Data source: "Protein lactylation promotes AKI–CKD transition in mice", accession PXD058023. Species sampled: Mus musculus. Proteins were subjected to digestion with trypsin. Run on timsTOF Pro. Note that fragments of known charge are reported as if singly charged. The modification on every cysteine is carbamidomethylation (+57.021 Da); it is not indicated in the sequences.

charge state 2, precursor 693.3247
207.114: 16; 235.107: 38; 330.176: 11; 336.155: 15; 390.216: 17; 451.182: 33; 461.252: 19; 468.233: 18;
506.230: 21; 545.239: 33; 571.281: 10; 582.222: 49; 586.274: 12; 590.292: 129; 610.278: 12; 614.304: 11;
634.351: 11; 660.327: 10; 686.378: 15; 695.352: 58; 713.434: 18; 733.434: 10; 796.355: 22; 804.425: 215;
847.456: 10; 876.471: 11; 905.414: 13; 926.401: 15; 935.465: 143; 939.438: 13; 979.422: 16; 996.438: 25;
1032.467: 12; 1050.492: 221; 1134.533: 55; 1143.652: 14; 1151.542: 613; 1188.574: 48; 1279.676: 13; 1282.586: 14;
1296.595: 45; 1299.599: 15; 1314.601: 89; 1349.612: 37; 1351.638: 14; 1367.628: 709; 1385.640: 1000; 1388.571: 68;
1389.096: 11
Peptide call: AYTDMK(hib)EAGWK (confidence 90%)
Elemental formula: C62H92N14O20S; Intensity explained: 67%; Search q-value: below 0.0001; Species: Mus musculus; Observed mass: 1384.635 Da
Peaks accounted for:
a2 207.114
b2 235.107
b3 336.155
y3 390.216
b4 451.182
y4 461.252
y7 2+ 468.233
b5 582.222
y5 590.292
b6 796.355
y6 804.425
y7 935.465
b8 996.438
y8 1050.492
y9 1151.542
y10-H2O 1296.595
y10 1314.601
p 1385.640